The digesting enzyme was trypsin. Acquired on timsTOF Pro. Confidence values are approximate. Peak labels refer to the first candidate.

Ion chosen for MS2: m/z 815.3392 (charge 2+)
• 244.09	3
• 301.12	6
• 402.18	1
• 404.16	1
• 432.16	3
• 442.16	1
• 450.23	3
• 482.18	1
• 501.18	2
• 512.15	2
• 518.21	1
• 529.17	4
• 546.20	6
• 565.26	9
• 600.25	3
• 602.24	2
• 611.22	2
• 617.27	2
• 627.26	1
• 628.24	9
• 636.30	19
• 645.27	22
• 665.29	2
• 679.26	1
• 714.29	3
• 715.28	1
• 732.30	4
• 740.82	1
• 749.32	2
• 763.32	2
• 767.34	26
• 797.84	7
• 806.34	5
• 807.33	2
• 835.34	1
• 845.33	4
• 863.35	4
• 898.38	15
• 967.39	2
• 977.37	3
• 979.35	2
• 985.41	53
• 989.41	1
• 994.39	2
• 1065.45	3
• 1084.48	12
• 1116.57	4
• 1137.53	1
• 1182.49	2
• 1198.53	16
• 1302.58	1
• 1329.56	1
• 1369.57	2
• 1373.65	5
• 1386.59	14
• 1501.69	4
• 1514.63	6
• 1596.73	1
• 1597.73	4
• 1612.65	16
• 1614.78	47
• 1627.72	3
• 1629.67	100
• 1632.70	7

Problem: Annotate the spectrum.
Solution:
244.09 b2
301.12 b3
402.18 internal-GMNV
404.16 a4
432.16 b4
450.23 y4
529.17 b5-NH3
546.20 b5
565.26 y5
617.27 a6
627.26 b6-H2O
628.24 b6-NH3
636.30 y6
645.27 b6
665.29 y12++
714.29 b7-H2O
715.28 b7-NH3
732.30 b7
767.34 y7
806.34 parent-H2O++
845.33 b8-H2O
863.35 b8
898.38 y8
967.39 y9-H2O
985.41 y9
994.39 b9
1084.48 y10
1198.53 y11
1329.56 y12
1369.57 y13-NH3
1386.59 y13
1629.67 parent

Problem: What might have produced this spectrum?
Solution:
  DQGMNVSMMADSTSR | 99%

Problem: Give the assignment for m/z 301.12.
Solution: You are looking at b3 at m/z 301.12, which corresponds to the first 3 residues (DQG), charge 1+.

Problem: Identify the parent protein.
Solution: H(+)-transporting two-sector ATPase (AM587_10013361, W2I7V0), residues 342 to 356.

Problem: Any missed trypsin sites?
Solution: Missed sites: 0.